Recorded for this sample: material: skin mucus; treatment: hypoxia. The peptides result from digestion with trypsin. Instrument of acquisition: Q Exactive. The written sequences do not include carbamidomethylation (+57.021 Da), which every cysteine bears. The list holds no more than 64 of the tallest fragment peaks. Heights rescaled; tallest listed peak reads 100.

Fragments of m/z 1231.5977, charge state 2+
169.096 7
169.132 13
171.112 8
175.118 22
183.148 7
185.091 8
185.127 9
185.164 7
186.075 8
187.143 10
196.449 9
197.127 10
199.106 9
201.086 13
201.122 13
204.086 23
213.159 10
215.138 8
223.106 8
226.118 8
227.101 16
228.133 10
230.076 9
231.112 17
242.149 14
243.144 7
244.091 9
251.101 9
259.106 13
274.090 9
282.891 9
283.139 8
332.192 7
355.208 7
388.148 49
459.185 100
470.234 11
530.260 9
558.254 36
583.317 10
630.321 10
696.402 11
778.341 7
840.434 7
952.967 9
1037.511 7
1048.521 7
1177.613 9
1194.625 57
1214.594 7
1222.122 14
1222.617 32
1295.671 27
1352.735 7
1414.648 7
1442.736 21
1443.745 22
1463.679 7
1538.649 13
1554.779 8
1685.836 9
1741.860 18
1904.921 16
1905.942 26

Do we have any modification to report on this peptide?
Yes: cyclisation to pyroglutamate on the N-terminus.

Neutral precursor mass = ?
That works out to 2461.181 Da: (m/z − 1.00728) × 2.

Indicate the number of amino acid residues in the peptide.
Its length is 21 residues.

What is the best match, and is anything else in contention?
[-17.0265]-QFEAVYGNQFTPCQLLLDHAK (confidence 0.99)

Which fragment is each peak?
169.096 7 unknown
169.132 13 unknown
171.112 8 internal AV
175.118 22 unknown
183.148 7 unknown
185.091 8 unknown
185.127 9 unknown
185.164 7 unknown
186.075 8 unknown
187.143 10 unknown
196.449 9 unknown
197.127 10 unknown
199.106 9 internal TP
201.086 13 internal EA
201.122 13 y2-NH3
204.086 23 unknown
213.159 10 unknown
215.138 8 unknown
223.106 8 unknown
226.118 8 unknown
227.101 16 unknown
228.133 10 unknown
230.076 9 unknown
231.112 17 a2
242.149 14 internal QL
243.144 7 unknown
244.091 9 unknown
251.101 9 unknown
259.106 13 b2
274.090 9 unknown
282.891 9 unknown
283.139 8 unknown
332.192 7 unknown
355.208 7 y3
388.148 49 b3
459.185 100 b4
470.234 11 y4
530.260 9 a5
558.254 36 b5
583.317 10 y5
630.321 10 unknown
696.402 11 y6
778.341 7 b7
840.434 7 unknown
952.967 9 y16(2+)
1037.511 7 unknown
1048.521 7 unknown
1177.613 9 unknown
1194.625 57 y10
1214.594 7 unknown
1222.122 14 unknown
1222.617 32 unknown
1295.671 27 y11
1352.735 7 unknown
1414.648 7 unknown
1442.736 21 y12
1443.745 22 y12 M+1
1463.679 7 unknown
1538.649 13 unknown
1554.779 8 unknown
1685.836 9 unknown
1741.860 18 y15
1904.921 16 y16
1905.942 26 unknown

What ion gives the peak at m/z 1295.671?
At m/z 1295.671 the ion is y11, which denotes the last 11 residues (TPCQLLLDHAK), charge 1+.